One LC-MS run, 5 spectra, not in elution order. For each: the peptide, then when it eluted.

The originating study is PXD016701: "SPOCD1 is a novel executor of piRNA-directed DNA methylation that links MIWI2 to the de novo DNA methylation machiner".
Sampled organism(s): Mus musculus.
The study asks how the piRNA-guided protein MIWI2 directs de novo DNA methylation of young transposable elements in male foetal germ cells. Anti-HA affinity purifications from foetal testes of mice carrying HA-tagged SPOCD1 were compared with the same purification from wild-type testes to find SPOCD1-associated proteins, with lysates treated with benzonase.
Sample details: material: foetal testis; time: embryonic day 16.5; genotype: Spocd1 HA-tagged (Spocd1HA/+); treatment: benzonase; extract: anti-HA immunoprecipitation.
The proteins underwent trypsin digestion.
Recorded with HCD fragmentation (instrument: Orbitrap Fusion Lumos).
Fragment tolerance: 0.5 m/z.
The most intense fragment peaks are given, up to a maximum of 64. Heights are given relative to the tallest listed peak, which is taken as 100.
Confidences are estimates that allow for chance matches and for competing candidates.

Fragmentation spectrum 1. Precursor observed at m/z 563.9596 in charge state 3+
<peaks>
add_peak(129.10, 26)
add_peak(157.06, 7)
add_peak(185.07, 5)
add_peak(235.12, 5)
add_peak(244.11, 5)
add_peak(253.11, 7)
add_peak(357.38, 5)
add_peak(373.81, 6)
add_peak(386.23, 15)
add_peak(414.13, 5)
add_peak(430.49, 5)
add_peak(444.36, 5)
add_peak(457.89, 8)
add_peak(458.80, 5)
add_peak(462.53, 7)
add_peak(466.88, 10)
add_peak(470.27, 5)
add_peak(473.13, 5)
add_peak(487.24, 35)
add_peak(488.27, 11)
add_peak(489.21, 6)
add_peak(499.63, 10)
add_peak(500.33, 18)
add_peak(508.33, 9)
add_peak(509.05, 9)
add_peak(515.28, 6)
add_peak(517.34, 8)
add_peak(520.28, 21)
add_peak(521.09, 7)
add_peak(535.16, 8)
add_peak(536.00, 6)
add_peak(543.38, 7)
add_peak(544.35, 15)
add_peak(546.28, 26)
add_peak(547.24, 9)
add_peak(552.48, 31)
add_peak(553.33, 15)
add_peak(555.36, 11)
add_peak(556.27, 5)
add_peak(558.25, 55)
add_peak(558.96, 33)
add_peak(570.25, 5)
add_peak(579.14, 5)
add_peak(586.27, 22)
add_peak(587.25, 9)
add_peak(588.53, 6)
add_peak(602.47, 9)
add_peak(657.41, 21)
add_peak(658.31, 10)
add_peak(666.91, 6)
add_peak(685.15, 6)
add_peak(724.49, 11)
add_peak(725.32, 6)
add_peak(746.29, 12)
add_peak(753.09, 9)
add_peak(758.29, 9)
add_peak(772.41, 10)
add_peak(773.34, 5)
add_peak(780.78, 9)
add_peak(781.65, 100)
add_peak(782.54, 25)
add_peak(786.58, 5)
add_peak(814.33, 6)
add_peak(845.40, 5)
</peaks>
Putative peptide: KGYRPENSTAVTGGPR
ID confidence: 0.99
Labelled peaks:
y1-H2O 157.06
y4 386.23
b8-H2O(2+) 457.89
b8(2+) 466.88
y5-NH3 470.27
y5 487.24
b9-H2O(2+) 508.33
b9(2+) 517.34
b10(2+) 552.48
p-H2O(3+) 558.25
y6 586.27
y6 M+1 587.25
b11(2+) or b5 602.47
y7 657.41
y7 M+1 658.31
y14(2+) 753.09
y8 or b15(2+) 758.29
y15(2+) 781.65
Recorded at 40.2 min

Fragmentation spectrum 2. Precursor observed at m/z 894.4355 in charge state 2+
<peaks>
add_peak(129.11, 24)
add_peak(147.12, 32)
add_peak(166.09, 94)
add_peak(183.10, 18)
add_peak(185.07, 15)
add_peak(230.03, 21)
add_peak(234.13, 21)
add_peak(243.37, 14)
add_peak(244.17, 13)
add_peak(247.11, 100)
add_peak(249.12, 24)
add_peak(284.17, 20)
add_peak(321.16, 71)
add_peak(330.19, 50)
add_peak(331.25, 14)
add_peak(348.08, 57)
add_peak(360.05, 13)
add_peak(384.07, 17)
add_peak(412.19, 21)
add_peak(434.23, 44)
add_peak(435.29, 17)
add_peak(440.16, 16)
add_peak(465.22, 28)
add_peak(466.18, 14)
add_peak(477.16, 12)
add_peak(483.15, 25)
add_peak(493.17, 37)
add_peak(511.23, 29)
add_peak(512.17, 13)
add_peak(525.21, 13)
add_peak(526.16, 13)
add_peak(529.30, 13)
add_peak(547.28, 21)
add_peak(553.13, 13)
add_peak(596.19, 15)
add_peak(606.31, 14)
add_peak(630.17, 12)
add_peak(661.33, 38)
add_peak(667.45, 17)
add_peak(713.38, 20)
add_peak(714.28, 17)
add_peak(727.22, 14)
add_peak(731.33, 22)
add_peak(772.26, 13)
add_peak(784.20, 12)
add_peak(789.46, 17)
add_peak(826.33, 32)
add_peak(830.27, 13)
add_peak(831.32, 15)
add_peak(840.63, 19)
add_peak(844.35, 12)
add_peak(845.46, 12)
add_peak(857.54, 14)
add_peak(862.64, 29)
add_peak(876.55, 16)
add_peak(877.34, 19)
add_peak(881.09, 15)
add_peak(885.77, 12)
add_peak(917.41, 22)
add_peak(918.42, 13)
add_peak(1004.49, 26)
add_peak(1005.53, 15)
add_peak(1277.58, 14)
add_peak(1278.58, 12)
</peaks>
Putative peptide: VM(+15.99)TYIC(+57.02)SQQNILSSK
ID confidence: 0.99
Labelled peaks:
y1-H2O 129.11
y1 147.12
y2 234.13
b2 247.11
y3 321.16
b3-H2O 330.19
b3 348.08
y4 434.23
y4 M+1 435.29
a4 483.15
b4-H2O 493.17
b4 511.23
b4 M+1 512.17
y5-H2O 529.30
y5 547.28
a5 596.19
b5-H2O 606.31
y6 661.33
b6 784.20
y7 789.46
y8 917.41
y8 M+1 918.42
y9 1004.49
y9 M+1 1005.53
y11 1277.58
y11 M+1 1278.58
Recorded at 79.9 min

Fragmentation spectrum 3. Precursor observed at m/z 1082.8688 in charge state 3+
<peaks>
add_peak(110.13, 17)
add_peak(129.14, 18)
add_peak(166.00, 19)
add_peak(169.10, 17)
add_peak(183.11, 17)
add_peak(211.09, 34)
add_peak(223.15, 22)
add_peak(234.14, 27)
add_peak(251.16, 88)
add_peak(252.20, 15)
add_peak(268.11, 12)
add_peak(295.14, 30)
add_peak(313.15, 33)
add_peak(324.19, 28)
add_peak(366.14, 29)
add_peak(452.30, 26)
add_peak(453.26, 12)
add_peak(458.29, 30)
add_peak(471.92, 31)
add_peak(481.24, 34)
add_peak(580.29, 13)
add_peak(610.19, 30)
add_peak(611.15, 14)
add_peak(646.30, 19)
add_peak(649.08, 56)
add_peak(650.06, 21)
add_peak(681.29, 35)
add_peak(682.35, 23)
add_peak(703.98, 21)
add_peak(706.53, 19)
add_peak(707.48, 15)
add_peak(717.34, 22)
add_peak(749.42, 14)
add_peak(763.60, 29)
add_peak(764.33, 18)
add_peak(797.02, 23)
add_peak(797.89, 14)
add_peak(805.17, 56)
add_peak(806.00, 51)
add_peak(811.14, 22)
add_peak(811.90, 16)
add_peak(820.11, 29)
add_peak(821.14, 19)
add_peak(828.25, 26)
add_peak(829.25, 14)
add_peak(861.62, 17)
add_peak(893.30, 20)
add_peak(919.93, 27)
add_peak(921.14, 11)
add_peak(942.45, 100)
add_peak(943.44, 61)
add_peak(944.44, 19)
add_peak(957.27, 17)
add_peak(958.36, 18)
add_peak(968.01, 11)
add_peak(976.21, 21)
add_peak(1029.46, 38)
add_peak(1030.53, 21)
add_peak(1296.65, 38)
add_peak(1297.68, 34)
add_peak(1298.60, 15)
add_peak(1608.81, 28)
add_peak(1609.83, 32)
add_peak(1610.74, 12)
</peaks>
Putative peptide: LHDDEAM(+15.99)ETEKPLLPSQPAVSPQASTPVSR
ID confidence: 0.99
Labelled peaks:
Imm-H 110.13
a2 223.15
b2 251.16
b3 366.14
y4 458.29
y9(2+) 471.92
b4 481.24
b5 610.19
b5 M+1 611.15
y6 646.30
y13(2+) 649.08
b6 681.29
y7 717.34
y22(3+) 764.33
y16(2+) 805.17
b14(2+) 820.11
b7 828.25
b7 M+1 829.25
y17(2+) 861.62
y9 942.45
y9 M+1 943.44
b8 957.27
b17(2+) 976.21
y10 1029.46
y13 1296.65
y13 M+1 1297.68
y16 1608.81
y16 M+1 1609.83
Recorded at 76.2 min

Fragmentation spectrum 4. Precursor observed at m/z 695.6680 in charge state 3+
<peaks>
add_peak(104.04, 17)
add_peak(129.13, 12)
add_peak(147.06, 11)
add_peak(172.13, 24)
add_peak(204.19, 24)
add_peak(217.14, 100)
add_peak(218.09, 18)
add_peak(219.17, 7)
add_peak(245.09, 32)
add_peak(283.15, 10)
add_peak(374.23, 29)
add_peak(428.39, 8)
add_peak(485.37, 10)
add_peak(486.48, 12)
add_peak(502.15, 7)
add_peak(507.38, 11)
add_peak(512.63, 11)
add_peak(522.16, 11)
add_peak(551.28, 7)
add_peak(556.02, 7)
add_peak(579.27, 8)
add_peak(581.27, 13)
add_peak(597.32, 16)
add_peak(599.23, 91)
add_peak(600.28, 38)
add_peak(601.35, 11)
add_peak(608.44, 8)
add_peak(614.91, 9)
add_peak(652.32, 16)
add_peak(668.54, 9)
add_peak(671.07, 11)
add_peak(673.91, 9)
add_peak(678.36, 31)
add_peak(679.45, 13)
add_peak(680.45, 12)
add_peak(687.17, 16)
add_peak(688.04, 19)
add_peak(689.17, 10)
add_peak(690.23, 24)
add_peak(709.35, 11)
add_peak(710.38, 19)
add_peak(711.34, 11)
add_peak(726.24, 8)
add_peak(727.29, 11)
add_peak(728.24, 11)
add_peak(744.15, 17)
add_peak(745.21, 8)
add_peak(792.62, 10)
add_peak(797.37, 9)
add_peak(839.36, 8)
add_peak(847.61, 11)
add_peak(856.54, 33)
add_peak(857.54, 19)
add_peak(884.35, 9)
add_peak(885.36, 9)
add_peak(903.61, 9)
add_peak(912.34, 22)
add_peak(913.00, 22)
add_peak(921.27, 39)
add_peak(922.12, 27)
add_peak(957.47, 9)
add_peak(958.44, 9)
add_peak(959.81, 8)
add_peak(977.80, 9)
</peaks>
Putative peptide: MLEEKDHSASTEQPQGLGK
ID confidence: 0.99
Labelled peaks:
Imm-M 104.04
y1-H2O 129.13
y1 147.06
y2 204.19
a2 217.14
b2 245.09
y4 or b3 374.23
y5 502.15
b10-H2O(2+) 556.02
y6-H2O 581.27
y6 599.23
y6 M+1 600.28
y7-H2O 709.35
y7-NH3 710.38
y7-NH3 M+1 711.34
y7 727.29
b13(2+) 744.15
b14(2+) 792.62
b15-H2O(2+) or y16-H2O(2+) 847.61
y17(2+) 921.27
y9 957.47
y18(2+) 977.80
Recorded at 47.0 min

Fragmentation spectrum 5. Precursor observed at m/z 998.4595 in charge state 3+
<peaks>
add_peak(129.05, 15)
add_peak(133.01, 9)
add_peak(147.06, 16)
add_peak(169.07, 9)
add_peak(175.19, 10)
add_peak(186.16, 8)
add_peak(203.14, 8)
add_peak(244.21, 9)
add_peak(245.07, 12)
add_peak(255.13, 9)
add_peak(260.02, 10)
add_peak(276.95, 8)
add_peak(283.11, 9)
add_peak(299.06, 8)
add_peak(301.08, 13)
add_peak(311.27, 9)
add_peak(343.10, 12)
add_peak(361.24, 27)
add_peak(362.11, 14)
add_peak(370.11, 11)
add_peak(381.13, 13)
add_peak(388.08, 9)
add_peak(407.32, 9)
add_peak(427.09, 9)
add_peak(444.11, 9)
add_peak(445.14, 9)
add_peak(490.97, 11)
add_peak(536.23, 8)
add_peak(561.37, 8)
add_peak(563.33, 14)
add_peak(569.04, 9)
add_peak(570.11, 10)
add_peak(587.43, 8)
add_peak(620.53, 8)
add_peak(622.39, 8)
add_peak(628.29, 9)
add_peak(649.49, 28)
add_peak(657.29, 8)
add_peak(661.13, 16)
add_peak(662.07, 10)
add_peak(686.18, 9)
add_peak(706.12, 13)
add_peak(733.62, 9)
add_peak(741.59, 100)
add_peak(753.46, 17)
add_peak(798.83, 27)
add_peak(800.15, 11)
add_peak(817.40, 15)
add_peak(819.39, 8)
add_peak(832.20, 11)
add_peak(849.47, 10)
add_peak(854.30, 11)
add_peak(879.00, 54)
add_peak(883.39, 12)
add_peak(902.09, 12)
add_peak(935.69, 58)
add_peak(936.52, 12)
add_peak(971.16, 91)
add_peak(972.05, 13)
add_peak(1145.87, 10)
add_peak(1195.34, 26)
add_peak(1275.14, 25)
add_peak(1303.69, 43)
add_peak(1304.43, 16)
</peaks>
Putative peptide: GAGDSGC(+57.02)VDAYALC(+57.02)DALGRPAVGVGGGEWR
ID confidence: 0.99
Labelled peaks:
b2 129.05
y1 175.19
b3 186.16
b4-H2O 283.11
b4 301.08
y2 361.24
b5-H2O 370.11
b5 388.08
b6-H2O 427.09
b6 445.14
y5-NH3 587.43
y13(2+) 649.49
b8-H2O 686.18
y14(2+) 706.12
y15(2+) 741.59
y16(2+) 798.83
y8 817.40
b9 819.39
y17(2+) 879.00
y18(2+) 935.69
y19(2+) 971.16
y22(2+) 1145.87
y23(2+) or b25(2+) 1195.34
y24(2+) 1275.14
y25(2+) 1303.69
Recorded at 105.5 min